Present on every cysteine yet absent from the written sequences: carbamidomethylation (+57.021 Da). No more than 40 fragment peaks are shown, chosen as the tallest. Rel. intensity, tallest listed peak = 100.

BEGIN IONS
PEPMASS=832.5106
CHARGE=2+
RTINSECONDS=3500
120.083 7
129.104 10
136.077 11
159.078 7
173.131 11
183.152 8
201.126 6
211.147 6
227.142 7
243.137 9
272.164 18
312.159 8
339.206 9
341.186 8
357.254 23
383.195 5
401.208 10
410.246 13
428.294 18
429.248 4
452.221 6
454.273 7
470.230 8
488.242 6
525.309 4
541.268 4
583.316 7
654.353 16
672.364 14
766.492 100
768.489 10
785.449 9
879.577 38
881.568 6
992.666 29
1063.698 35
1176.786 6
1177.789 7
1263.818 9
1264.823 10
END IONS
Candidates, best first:
#1 SALESLALIPLQAPLK: 99%
Molecular formula: C77H134N18O22
Precursor error: +8.8 ppm
Intensity explained: 85%
Protein's organism: Homo sapiens
Observed mass: 1663.007 Da
Order taken from the database: S1-A2, P10-Q12, P14-K16
Annotated peaks: y1-H2O 129.10, b2 159.08, int. SL-CO 173.13, int. IP-CO 183.15, int. SL 201.13, int. IP 211.15, int. LE 243.14, b3 272.16, int. PLQ 339.21, y3 357.25, b4-H2O 383.20, b4 401.21, int. PLQA 410.25, y4 428.29, b5-H2O 470.23, b5 488.24, b6-H2O 583.32, b7-H2O 654.35, b7 672.36, y7 766.49, b8 785.45, y8 879.58, y9 992.67, y10 1063.70, y11 1176.79, y11 13C 1177.79, y12 1263.82, y12 13C 1264.82

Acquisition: Origin (species): Homo sapiens. Ions fragmented via HCD.